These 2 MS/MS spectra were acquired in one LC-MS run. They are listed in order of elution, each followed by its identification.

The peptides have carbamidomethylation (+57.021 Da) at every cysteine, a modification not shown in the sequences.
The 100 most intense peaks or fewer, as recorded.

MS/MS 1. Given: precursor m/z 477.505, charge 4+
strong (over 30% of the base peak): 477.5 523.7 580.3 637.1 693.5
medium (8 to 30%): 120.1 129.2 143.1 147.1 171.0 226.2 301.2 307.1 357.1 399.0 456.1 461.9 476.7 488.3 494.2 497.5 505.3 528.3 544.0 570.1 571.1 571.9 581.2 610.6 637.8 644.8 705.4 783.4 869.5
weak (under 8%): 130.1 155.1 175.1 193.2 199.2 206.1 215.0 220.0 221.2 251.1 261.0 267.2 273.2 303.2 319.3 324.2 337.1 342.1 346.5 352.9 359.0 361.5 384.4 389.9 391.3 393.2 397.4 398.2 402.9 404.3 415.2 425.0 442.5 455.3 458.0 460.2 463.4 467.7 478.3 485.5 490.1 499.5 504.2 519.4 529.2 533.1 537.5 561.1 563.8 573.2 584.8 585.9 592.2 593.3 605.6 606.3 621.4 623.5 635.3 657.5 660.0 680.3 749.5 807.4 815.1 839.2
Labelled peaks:
imm(F) 120.1
y1 175.1
y8^2 488.3
a4 494.2
b4-NH3 or y13^3 505.3
y9^2 or b9^2 523.7
y10^2 580.3
b5 635.3
y11^2 637.1
y12^2 693.5
y6 705.4
Suggested sequence: MFDKILIANRGEIACR, 0.99
Explained intensity: 30%

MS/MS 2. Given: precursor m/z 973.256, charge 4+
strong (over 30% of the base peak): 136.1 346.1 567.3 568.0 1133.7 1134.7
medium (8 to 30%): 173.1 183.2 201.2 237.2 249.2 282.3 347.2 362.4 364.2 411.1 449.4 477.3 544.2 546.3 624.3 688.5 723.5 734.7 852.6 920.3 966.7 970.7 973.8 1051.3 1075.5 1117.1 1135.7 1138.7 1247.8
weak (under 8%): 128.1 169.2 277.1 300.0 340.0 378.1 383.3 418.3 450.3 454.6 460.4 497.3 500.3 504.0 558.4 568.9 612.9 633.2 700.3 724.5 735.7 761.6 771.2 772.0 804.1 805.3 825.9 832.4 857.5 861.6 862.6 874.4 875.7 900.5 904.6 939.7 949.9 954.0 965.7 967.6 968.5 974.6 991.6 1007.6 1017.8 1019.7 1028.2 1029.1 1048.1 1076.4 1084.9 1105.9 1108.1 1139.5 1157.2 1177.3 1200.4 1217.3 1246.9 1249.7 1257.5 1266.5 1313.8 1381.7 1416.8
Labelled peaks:
imm(Y) 136.1
a2 173.1
b2-H2O 183.2
b2 201.2
b3-H2O 346.1
y7^2 362.4
b3 364.2
y4 418.3
a4 449.4
b4 477.3
b5-H2O 546.3
y11^2 567.3
y12^2 624.3
y7 723.5
y7 M+1 724.5
y8 852.6
y9 965.7
b18^2 1007.6
b19^2 1051.3
y20^2 1075.5
y11 1133.7
y11 M+1 1134.7
y32^3 1138.7
y12 1246.9
b12-H2O 1247.8
y14 1416.8
Suggested sequence: VTYLSATDAETLEAFKLCSMLEGIIPALEPAHALSK, 0.99
Explained intensity: 51%

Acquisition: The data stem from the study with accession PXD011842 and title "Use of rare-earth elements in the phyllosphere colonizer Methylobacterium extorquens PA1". The sample under study is from Methylorubrum extorquens PA1. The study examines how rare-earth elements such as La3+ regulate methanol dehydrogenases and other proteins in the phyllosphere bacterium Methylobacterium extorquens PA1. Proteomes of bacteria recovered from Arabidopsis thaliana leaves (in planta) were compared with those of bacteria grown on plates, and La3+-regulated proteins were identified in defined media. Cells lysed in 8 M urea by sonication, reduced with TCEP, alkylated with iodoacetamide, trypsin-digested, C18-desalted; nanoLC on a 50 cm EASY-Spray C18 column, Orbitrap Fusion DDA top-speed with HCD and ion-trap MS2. Conditions of this sample: strain: PA1; material: bacterial cells. Enzymatic digestion was performed using trypsin. Run on Orbitrap Fusion, fragmented with HCD. Fragment masses are of low resolution, good to about 0.5 m/z.